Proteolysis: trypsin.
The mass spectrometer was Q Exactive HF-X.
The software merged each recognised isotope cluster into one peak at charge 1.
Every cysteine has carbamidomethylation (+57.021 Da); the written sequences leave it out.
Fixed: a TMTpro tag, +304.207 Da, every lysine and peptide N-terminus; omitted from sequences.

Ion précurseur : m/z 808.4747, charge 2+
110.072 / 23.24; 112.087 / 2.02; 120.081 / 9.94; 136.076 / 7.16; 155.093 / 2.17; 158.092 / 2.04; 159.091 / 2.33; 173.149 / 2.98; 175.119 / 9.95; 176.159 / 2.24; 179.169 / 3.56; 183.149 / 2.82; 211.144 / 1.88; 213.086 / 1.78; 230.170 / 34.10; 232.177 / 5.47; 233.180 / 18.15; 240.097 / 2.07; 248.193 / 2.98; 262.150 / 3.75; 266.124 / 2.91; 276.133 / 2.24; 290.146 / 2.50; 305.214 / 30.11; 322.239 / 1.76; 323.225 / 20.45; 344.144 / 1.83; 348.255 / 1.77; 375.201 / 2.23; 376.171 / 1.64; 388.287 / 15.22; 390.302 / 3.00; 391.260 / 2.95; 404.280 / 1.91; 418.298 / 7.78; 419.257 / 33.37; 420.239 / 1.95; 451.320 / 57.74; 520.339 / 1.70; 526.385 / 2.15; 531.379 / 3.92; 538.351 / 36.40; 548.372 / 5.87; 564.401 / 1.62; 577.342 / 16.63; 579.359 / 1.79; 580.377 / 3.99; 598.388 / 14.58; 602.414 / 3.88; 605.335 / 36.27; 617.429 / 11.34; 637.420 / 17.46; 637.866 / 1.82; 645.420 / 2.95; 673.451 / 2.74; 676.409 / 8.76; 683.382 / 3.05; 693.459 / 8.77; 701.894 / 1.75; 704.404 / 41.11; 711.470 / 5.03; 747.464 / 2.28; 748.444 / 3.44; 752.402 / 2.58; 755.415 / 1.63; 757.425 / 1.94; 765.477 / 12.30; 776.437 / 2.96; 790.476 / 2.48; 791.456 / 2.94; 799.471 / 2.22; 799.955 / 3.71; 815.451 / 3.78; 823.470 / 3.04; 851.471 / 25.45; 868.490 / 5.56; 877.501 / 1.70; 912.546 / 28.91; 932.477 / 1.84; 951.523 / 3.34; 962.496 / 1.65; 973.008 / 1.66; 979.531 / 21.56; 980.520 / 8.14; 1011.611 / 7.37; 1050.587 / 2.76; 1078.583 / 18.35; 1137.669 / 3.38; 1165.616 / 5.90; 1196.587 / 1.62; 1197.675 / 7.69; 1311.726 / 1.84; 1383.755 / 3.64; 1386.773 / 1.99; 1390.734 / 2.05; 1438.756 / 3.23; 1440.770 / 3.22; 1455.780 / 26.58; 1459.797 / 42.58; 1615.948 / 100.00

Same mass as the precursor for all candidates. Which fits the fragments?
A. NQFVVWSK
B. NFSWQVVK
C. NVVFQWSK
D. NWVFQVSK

Option D.

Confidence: 0.99
Fragment assignments: [(120.081, "immonium F"), (159.091, "immonium W"), (276.133, "FQ internal"), (305.214, "cleaved tag"), (375.201, "VFQ internal"), (391.260, "a1"), (419.257, "b1"), (451.320, "y1"), (520.339, "y2-H2O"), (538.351, "y2"), (577.342, "a2"), (605.335, "b2"), (637.420, "y3"), (676.409, "a3"), (704.404, "b3"), (747.464, "y4-H2O"), (748.444, "y4-NH3"), (765.477, "y4"), (799.471, "precursor-H2O++"), (799.955, "precursor-NH3++"), (851.471, "b4"), (912.546, "y5"), (962.496, "b5-NH3"), (979.531, "b5"), (1011.611, "y6"), (1615.948, "precursor")]